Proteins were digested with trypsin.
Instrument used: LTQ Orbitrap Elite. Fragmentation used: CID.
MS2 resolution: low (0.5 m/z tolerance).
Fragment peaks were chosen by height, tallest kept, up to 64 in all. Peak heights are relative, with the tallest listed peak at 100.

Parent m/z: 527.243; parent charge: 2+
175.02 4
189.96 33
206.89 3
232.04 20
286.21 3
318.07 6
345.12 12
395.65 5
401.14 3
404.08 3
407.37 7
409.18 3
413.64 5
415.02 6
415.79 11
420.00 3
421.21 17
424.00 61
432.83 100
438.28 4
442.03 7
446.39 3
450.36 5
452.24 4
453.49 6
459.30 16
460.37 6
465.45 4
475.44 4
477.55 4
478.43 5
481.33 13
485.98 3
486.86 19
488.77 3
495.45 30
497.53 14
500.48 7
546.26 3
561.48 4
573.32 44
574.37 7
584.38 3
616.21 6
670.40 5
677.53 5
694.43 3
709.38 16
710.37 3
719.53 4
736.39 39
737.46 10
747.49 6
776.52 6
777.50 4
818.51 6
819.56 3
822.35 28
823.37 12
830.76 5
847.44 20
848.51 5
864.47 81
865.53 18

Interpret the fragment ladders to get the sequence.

Neutral mass 1052.471 Da (precursor m/z 527.243, 2+).

In the y series, reading runs from the C-terminus and begins at water plus a proton (19.018):
y1 175.02: +156.00 = R
y2 232.04: +57.02 = G
y3 345.12: +113.08 = L/I
y4 459.30: +114.18 = N
y5 573.32: +114.02 = N
y6 736.39: +163.07 = Y
y7 864.47: +128.08 = K/Q
From the last y ion to the intact peptide (MH+): 189.01 = residues left unassigned

b ions, from the N-terminus, starting at a proton (1.007):
b 189.96: +188.95 = residues left unassigned
b 318.07: +128.11 = K/Q
b 481.33: +163.26 = Y
b 709.38: +228.05 = a gap consistent with D + L/I, or E + V, or M + P, or N + N
b 822.35: +112.97 = L/I
Delta (MH+ - H2O - last b): 213.12 = a gap consistent with G + R, or N + V

Reading, N- to C-terminus: {188.95}(K/Q)YNNLGR (unresolved stretches are given as masses). L = Leu or Ile.

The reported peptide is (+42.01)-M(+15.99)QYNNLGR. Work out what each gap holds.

188.95 = (+42.01)-M(+15.99) (calculated 189.046)
The peptide's calculated mass is 1052.471 Da.

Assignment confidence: 0.99
Ion assignments:
- 175.02: y1
- 189.96: b1
- 232.04: y2
- 318.07: b2
- 345.12: y3
- 432.83: y7²⁺
- 459.30: y4
- 460.37: y4 iso1
- 481.33: b3
- 573.32: y5
- 574.37: y5 iso1
- 709.38: b5
- 710.37: b5 iso1
- 736.39: y6
- 737.46: y6 iso1
- 822.35: b6
- 823.37: b6 iso1
- 847.44: y7-NH3
- 848.51: y7-NH3 iso1
- 864.47: y7
- 865.53: y7 iso1